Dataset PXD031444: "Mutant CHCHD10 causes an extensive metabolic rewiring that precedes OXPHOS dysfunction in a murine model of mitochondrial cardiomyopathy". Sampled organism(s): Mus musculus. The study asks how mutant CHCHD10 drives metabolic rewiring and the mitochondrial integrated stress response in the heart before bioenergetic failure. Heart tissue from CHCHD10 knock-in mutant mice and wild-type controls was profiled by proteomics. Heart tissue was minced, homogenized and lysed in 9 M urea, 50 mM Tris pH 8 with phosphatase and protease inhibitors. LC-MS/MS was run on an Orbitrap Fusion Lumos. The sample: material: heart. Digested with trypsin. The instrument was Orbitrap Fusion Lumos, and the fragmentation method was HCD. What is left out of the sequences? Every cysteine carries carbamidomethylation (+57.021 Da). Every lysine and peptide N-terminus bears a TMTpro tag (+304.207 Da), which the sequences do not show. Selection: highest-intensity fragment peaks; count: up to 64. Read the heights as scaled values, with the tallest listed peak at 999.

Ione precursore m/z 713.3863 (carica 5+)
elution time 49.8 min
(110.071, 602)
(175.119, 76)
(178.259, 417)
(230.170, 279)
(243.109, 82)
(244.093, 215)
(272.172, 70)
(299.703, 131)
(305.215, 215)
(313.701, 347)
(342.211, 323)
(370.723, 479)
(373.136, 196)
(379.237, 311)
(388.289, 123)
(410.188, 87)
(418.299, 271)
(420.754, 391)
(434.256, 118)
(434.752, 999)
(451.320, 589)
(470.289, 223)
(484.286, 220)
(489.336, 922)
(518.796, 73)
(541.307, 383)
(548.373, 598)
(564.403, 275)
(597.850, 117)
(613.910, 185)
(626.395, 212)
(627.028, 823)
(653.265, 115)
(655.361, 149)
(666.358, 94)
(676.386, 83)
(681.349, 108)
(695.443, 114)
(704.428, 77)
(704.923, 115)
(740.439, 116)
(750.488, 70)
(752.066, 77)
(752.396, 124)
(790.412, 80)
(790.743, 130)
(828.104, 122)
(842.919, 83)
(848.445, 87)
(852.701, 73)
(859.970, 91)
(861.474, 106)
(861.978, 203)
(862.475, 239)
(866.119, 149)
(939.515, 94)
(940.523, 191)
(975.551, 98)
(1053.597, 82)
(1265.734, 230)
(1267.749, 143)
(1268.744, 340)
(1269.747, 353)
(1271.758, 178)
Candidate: LAHGGQVNLDMEDHRDEDFVKPK
Estimated probability: 0.99
PTMs: only the fixed ones | Formula: C137[13C]21H251N37[15N]6O47S | Calculated mass: 3561.8820 Da | Mass error: +3.7 ppm | Matched intensity: 57% | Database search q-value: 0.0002 | Protein: NSFL1 cofactor p47 (Nsfl1c, Q9CZ44) | Protein positions: 225-247 | Precursor neutral mass: 3561.895 Da
Fragment ions: imm H (110.071) | internal GGQ (243.109) | tag ion (305.215) | b3++ (313.701) | b4++ (342.211) | b5++ (370.723) | b1 (418.299) | b6++ (434.752) | y1 (451.320) | b7++ (484.286) | b2 (489.336) | b8++ (541.307) | y2 (548.373) | b9++ (597.850) | y5++ (613.910) | b3 (626.395) | y10+++ (627.028) | b10++ (655.361) | b5 (740.439) | y13+++ (752.066) | y13+++ isotope (752.396) | y14+++ (790.412) | y14+++ isotope (790.743) | y15+++ (828.104) | b13++ (842.919) | y16+++ (866.119)